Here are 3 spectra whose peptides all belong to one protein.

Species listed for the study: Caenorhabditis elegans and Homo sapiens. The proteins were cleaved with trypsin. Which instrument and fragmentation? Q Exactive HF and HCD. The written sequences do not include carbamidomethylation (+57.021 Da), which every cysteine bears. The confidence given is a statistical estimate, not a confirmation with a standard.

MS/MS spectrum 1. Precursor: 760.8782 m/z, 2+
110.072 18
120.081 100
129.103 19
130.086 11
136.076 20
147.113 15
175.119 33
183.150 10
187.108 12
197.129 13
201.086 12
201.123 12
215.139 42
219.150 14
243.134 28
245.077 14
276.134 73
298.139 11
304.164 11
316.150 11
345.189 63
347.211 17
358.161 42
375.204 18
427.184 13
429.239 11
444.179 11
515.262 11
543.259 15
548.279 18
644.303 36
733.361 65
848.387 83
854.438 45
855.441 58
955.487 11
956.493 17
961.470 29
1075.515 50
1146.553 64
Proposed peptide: AGFVANIDGQSTNAR
Confidence in the match: secure
Other contenders: none
Assigned peaks:
immonium F	120.081
y1	175.119
b3	276.134
int(GFV)	304.164
a4	347.211
b4	375.204
b6-17	543.259
y5	548.279
y7	733.361
y8	848.387
y9	961.470
y10	1075.515
y11	1146.553

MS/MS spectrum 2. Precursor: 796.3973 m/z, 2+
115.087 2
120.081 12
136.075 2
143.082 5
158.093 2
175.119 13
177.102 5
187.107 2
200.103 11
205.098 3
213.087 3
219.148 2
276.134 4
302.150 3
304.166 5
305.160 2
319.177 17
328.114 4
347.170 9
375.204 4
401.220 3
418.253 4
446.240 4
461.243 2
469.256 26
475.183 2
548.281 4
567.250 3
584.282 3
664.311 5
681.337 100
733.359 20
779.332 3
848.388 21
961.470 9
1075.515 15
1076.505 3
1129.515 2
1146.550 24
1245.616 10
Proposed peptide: AAGFVANIDGQSTNAR
Confidence in the match: secure
Other contenders: none
Assigned peaks:
a2	115.087
immonium F	120.081
b2	143.082
y1-17	158.093
y1	175.119
int(GF-28)	177.102
b3	200.103
int(GF)	205.098
int(AGF)	276.134
int(GFV)	304.166
a4	319.177
b4	347.170
int(AGFV)	375.204
b5	446.240
y4	461.243
y5	548.281
y7	733.359
y8	848.388
y9	961.470
y10	1075.515
y11-17	1129.515
y11	1146.550
y12	1245.616

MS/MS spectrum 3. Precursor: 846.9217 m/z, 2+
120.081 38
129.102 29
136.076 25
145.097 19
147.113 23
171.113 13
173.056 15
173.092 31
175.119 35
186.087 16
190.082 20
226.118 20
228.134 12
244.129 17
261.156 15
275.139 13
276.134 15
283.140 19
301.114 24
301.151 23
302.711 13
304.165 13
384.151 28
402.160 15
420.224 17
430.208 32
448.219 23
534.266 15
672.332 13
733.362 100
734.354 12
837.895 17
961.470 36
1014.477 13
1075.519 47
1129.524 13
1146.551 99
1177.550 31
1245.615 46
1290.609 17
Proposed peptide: TAAGFVANIDGQSTNAR
Confidence in the match: secure
Other contenders: none
Assigned peaks:
immonium F	120.081
a2	145.097
int(VA)	171.113
int(DG)	173.056
b2	173.092
y1	175.119
int(AN)	186.087
b3-18	226.118
int(NI)	228.134
b3	244.129
int(AGF)	276.134
b4-18	283.140
int(DGQ)	301.114
b4	301.151
int(GFV)	304.165
a5	420.224
b5-18	430.208
b5	448.219
y7	733.362
y9	961.470
y10	1075.519
y11-17	1129.524
y11	1146.551
y12	1245.615

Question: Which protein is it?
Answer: Secreted protein (CELE_Y37D8A.19, Q9XWU9, Caenorhabditis elegans).

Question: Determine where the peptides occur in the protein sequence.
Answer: TAAGFVANIDGQSTNAR (37-53), AAGFVANIDGQSTNAR (38-53), AGFVANIDGQSTNAR (39-53).

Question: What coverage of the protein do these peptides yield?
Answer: The peptides cover 17 of the 101 residues, i.e. 17%.